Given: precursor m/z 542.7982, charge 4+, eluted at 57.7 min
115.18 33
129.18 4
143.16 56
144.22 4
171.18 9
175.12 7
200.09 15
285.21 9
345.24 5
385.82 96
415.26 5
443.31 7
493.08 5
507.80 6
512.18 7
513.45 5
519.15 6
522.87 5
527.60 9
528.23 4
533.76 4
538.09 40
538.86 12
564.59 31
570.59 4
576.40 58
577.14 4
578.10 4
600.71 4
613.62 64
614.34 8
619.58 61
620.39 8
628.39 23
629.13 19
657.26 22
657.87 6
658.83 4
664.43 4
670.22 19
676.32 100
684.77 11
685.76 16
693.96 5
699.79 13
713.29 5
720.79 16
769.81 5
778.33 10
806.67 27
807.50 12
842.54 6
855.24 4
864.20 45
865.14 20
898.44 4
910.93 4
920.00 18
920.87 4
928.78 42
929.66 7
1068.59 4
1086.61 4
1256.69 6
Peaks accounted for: a2 at 115.18, b2 at 143.16, y1 at 175.12, b3 at 200.09, a4 at 285.21, y3 at 345.24, y7(2+) at 385.82, y8(2+) at 443.31, y9(2+) at 507.80, y14(3+) at 519.15, y15(3+) or b16(3+) at 538.09, y10(2+) at 564.59, y16(3+) at 576.40, b12(2+) at 578.10, b7 at 614.34, y17(3+) or y11-H2O(2+) at 619.58, y11(2+) at 628.39, y18(3+) at 657.26, y19-H2O(3+) at 670.22, y19(3+) at 676.32, y12(2+) at 684.77, b14(2+) or y20(3+) at 699.79, y6 at 713.29, y13(2+) at 720.79, y14(2+) at 778.33, y15(2+) or b16(2+) at 806.67, y16(2+) at 864.20, y17(2+) at 928.78
Candidate sequences: {"AAGLEDGDALKLEDGRLVAVR": 0.99}
Modified residues: none | Formula: C92H158N28O32 | Monoisotopic mass: 2167.1597 Da | Explained intensity: 72% | Bond coverage: 15 of 20 | Protein match: Urease accessory protein UreE (ureE, A0A1S1P7K5) | Protein positions: 51-71 | Species: Methylorubrum extorquens | Measured neutral mass: 2167.164 Da | Residues whose order the peaks leave open: D6-G7, R16-V18, A19-V20

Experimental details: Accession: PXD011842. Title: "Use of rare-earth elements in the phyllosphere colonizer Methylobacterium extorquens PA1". The biological source of the sample is Methylorubrum extorquens PA1. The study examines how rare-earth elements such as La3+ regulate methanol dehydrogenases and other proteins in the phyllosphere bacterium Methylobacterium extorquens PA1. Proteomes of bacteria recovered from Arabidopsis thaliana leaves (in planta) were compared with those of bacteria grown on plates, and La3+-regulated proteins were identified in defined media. Experimental condition: strain: PA1; material: bacterial cells. Digestion: trypsin. Instrument: Orbitrap Fusion; fragmentation: HCD. Fragments were measured at unit resolution, so match them within 0.5 m/z.